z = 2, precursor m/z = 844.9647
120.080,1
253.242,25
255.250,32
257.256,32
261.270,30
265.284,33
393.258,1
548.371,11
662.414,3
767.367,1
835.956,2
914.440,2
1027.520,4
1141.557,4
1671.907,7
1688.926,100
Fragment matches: 120.080 is F immonium, 548.371 is y2, 662.414 is y3, 767.367 is b4, 835.956 is precursor-H2O^2, 914.440 is b5, 1027.520 is b6, 1141.557 is b7, 1688.926 is precursor
Top hit: [TMTpro]-C[Carbamidomethyl]TSNFLNPK[TMTpro], probability 90%
Molecular formula: C62[13C]14H123N15[15N]4O21S
Theoretical neutral mass: 1687.9213 Da
Explained intensity: 44%
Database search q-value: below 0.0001
Neutral mass: 1687.915 Da

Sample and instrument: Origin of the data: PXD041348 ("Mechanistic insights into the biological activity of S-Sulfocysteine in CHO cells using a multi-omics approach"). Material from Cricetulus griseus was analysed. Sample details: run type: fraction series; strain: CHO-K1 GS; material: cells; extract: tryptic peptides, high pH reversed-phase fraction; fraction: fraction 4. The proteins underwent trypsin digestion. Spectra were acquired on timsTOF Pro.